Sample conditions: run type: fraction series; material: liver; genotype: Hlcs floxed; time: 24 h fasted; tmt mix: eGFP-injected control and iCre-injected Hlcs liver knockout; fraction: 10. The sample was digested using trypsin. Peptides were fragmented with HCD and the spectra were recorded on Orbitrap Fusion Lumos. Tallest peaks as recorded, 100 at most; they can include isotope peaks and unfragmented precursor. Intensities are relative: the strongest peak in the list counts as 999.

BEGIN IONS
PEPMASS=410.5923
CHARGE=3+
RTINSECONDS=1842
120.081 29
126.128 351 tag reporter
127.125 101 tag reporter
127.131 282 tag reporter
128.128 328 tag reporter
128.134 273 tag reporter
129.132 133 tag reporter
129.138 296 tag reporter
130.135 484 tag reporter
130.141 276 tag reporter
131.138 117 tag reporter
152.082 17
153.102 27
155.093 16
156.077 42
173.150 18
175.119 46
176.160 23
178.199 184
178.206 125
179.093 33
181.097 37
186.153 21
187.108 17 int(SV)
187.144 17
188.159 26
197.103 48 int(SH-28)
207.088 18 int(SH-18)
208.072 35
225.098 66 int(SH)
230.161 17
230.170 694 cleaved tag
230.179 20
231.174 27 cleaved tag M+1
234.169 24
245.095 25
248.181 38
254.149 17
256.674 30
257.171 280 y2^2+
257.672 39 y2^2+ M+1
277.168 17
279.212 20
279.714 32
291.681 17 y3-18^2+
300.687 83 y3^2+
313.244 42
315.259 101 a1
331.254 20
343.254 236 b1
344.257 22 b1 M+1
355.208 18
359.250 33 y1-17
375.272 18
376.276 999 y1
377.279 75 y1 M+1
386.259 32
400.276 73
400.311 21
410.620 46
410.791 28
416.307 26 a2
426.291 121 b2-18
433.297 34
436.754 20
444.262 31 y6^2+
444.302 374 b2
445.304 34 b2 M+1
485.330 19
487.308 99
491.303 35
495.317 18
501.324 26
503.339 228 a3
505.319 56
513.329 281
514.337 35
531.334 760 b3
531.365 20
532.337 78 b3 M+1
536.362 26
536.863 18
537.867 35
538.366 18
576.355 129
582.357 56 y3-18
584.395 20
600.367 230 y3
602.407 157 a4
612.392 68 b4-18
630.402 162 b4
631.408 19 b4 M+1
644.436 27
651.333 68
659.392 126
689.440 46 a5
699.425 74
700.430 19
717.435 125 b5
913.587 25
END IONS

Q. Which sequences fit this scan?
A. [TMT6plex]-LTSVSHK[TMT6plex]
ID confidence: 99%

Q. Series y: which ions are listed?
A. y1, y2, y3 and y6.